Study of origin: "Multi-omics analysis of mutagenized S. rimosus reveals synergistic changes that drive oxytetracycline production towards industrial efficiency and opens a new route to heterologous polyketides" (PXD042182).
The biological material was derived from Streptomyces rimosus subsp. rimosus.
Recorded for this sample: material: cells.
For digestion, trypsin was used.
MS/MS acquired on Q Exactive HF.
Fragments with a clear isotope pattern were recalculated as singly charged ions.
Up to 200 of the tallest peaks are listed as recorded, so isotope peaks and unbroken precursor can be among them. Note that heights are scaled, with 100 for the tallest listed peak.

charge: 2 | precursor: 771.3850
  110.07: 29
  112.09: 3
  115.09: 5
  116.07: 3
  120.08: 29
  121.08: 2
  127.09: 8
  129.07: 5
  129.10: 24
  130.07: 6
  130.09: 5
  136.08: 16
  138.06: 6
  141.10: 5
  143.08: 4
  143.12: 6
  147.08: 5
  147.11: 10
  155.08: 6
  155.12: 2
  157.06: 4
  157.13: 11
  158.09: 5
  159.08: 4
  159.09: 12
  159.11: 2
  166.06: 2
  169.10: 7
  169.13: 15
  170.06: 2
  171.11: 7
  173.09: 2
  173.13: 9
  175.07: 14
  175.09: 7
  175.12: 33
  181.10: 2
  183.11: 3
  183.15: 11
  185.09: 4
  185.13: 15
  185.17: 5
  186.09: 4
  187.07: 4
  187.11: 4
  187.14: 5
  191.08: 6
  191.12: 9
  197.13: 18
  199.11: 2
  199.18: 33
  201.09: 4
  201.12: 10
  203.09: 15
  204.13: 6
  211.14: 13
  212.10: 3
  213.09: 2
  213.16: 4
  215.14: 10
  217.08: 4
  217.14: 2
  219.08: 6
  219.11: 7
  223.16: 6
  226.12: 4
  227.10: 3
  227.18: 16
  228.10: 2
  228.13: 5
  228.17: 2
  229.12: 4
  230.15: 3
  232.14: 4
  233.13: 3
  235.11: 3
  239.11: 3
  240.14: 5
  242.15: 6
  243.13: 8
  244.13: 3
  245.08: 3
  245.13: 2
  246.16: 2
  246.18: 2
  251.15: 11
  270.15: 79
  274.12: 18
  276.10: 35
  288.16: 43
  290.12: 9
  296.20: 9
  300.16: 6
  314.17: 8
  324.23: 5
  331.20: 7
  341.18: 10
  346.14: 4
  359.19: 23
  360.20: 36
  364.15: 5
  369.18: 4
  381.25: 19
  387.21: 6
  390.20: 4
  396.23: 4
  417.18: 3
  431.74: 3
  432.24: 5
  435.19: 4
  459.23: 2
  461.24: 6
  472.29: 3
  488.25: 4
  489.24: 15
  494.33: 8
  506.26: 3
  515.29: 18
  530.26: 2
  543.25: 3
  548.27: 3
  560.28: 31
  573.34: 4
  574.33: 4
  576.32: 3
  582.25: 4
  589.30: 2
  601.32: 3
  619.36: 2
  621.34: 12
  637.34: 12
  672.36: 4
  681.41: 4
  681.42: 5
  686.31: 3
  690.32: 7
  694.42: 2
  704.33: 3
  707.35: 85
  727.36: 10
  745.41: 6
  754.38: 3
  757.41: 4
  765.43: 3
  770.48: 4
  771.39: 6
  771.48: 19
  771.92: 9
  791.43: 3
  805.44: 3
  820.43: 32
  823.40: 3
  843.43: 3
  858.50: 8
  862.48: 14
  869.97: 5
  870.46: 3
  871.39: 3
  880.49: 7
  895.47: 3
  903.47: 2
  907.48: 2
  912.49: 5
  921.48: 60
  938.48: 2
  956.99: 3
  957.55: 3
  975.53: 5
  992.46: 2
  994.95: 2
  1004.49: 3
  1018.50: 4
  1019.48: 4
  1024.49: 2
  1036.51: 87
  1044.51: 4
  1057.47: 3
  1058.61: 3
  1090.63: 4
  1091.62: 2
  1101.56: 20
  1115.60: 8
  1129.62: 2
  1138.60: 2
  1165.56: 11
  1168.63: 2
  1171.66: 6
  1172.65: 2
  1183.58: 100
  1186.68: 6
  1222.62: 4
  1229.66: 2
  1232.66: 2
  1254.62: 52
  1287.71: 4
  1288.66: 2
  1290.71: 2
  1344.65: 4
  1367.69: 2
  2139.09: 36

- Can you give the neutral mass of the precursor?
  The expression (m/z − 1.00728) × 2 evaluates to 1540.755 Da.

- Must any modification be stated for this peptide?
  Modifications to report: none.

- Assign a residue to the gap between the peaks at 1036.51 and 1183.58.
  The distance between the peaks is 147.07, which fits the residue mass of phenylalanine (F), 147.07.

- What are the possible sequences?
  SSLAFDTIFAEGQR, 99%

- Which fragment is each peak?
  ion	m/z
R-17 immonium	112.09
F immonium	120.08
F immonium isotope	121.08
a(2)	147.08
b(2)-18	157.06
int LA-28	157.13
y(1)-17	158.09
int EG-28	159.08
int AE-28	173.09
int SL-28	173.13
b(2)	175.07
y(1)	175.12
int SL-18	183.11
int LA	185.13
int GQ	186.09
int EG	187.07
int TI-28	187.14
int AF-28	191.12
int TI-18	197.13
int AE	201.09
int SL	201.12
int TI	215.14
int DT	217.08
int AF	219.11
b(3)-18	270.15
b(3)	288.16
a(4)	331.20
b(4)-18	341.18
int FDT-18	346.14
b(4)	359.19
y(3)	360.20
int FDT	364.15
int AFDT	435.19
y(8)^2	461.24
b(5)-18	488.25
y(4)	489.24
y(5)	560.28
y(6)-17	690.32
b(7)-18	704.33
y(6)	707.35
precursor^2	771.39
y(7)	820.43
y(8)-18	903.47
y(8)	921.48
y(9)-18	1018.50
y(9)-17	1019.48
y(9)	1036.51
y(10)	1183.58
y(11)	1254.62
y(12)	1367.69

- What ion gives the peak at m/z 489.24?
  It is y(4) at m/z 489.24: the last 4 residues (EGQR), charge 1+.

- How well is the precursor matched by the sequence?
  The calculated m/z is 771.3834, so the error is +2.1 ppm.

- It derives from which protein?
  UvrABC system protein A (uvrA4, A0ABY3Z8P0), residues 99 to 112.

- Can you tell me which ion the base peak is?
  The ion at m/z 1183.58 is y(10), corresponding to the last 10 residues (FDTIFAEGQR), charge 1+.